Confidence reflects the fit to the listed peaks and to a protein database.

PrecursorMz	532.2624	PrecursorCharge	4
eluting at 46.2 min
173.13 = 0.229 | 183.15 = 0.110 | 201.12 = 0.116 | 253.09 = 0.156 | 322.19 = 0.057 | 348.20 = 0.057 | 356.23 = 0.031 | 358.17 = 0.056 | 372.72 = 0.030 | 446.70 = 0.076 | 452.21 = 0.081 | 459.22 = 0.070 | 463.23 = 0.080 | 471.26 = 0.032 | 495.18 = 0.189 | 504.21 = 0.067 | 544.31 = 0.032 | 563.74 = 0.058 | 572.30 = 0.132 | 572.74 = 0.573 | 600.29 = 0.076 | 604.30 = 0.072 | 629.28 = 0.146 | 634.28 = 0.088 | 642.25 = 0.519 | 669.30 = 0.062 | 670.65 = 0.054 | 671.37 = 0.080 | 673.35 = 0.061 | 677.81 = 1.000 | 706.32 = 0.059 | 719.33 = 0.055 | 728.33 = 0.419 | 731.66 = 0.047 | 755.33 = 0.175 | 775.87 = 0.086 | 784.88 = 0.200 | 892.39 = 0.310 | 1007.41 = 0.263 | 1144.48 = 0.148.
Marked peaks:
  173.13 a2
  201.12 b2
  253.09 int. HD
  348.20 int. PIH
  356.23 int. K[+114.0429]L
  358.17 int. DK[+114.0429]
  446.70 y6^2+
  452.21 y10^3+
  459.22 int. TDK[+114.0429]
  463.23 int. PIHD
  471.26 int. DK[+114.0429]L
  495.18 y3
  504.21 y7^2+
  563.74 y8-H2O^2+
  572.30 int. TDK[+114.0429]L
  572.74 y8^2+
  600.29 int. PIHDH
  604.30 y13^3+
  629.28 y9^2+
  642.25 y4
  669.30 y10-NH3^2+
  671.37 b5
  677.81 y10^2+
  719.33 y11-H2O^2+
  728.33 y11^2+
  755.33 y5
  775.87 y12-H2O^2+
  784.88 y12^2+
  892.39 y6
  1007.41 y7
  1144.48 y8
Call: VTDK[+114.0429]LTPIHDHIFC[+57.0215]C[+57.0215]R, 99%
PTMs: a diglycine remnant of ubiquitin on K4, carbamidomethylation on C14 and carbamidomethylation on C15; Formula: C91H144N28O27S2; Theoretical neutral mass: 2125.0197 Da; Precursor mass error: +0.4 ppm; Backbone bonds with an ion: 12 of 15; Protein match: Proteasome subunit beta type-6 (Psmb6, Q60692); Position in protein: 63-78; Taxon: Mus musculus; Order not shown by the fragments: V1-T2, C14-R16

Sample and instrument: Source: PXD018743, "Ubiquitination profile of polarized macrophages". The sample was prepared from Mus musculus. Sample details: material: macrophages; treatment: vehicle (PBS); extract: K-ε-GG ubiquitin remnant peptide enrichment. The sample was digested using trypsin. Instrument and fragmentation method: Q Exactive, HCD.